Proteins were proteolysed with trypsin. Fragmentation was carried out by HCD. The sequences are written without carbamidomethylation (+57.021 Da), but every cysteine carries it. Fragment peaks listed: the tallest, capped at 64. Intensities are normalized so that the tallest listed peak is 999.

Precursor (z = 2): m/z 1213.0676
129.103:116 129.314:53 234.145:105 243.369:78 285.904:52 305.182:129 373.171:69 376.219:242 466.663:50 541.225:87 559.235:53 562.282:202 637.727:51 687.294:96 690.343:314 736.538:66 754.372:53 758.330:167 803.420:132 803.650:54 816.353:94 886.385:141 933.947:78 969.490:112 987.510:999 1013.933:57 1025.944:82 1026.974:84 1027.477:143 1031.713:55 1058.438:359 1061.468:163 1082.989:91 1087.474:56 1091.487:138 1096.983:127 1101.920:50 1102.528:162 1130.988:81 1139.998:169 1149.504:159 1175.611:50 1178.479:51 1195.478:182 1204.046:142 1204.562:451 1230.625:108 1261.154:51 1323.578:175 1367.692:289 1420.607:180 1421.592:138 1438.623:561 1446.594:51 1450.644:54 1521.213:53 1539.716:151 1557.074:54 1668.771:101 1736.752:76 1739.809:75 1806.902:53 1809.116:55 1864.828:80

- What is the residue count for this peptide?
  Residues: 26.

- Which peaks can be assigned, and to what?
  y2+ 234.15; y3+ 305.18; y4+ 376.22; y6+ 562.28; y8+ 690.34; y9+ 803.42; y11+ 987.51; y12+ 1102.53; y13+ 1230.63; y14+ 1367.69; y16+ 1539.72; y21++ 933.95; y23++ 1026.97; y24++ 1091.49; b3+ 373.17; b5+ 559.24; b7+ 687.29; b8+ 758.33; b10+ 886.39; b12+ 1058.44; b13+ 1195.48; b14+ 1323.58; b15+ 1438.62; b25++ 1140.00; y1-H2O+ 129.10; y11-H2O+ 969.49; y24-NH3++ 1082.99; b5-H2O+ 541.23; b13-NH3+ 1178.48; b15-H2O+ 1420.61; b15-NH3+ 1421.59; b24-H2O++ 1087.47; b25-H2O++ 1130.99; prec-H2O++ 1204.05; prec-NH3++ 1204.56; y23++ isotope 1027.48

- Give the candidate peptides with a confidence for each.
  KDEGEGAAGAGDHKDPSLGAGEAASK
Est. probability: 0.99

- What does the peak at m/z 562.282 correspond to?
  The peak at m/z 562.282 is the ion y6+, which here means the last 6 residues (GEAASK), charge 1+.

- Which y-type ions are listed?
  y2, y3, y4, y6, y8, y9, y11, y12, y13, y14, y16, y21, y23 and y24.